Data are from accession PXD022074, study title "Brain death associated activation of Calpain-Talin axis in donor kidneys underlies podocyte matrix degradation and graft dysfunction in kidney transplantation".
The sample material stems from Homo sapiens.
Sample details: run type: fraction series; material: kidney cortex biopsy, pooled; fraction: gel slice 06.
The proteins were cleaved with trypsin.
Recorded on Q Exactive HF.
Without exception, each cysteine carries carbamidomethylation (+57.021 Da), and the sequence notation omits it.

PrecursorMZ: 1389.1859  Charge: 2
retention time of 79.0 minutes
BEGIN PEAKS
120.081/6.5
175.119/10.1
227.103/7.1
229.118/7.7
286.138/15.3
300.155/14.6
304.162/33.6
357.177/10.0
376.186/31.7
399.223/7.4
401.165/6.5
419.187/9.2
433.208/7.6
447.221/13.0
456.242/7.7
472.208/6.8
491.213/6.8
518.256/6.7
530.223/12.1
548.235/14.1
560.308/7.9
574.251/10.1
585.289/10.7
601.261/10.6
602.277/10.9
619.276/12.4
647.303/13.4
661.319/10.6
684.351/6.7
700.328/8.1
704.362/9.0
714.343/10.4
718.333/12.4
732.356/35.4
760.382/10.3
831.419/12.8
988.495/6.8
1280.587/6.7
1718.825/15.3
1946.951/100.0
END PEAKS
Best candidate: GDLFDLAVPMPEVLYEEVLEVDER
Estimated confidence: firm, 99%
Could also be: none
Elemental formula: C125H193N27O42S
Calculated monoisotopic mass: 2776.3517 Da
Mass error: +2.0 ppm
Explained intensity: 75%
From protein: 5-oxoprolinase (OPLAH, O14841)
Protein positions: 116-139
Fragment ions: 120.08 Imm-F, 175.12 y1, 227.10 internal-PE, 229.12 internal-DL, 286.14 b3, 300.16 internal-DLA, 304.16 y2, 376.19 internal-DLF, 399.22 internal-DLAV, 419.19 y3, 433.21 b4, 447.22 internal-FDLA, 491.21 internal-DLFD, 518.26 y4, 530.22 b5-H2O, 548.24 b5, 647.30 y5, 661.32 b6, 704.36 a7, 714.34 b7-H2O, 732.36 b7, 760.38 y6, 831.42 b8, 988.50 y8, 1280.59 y10, 1946.95 y16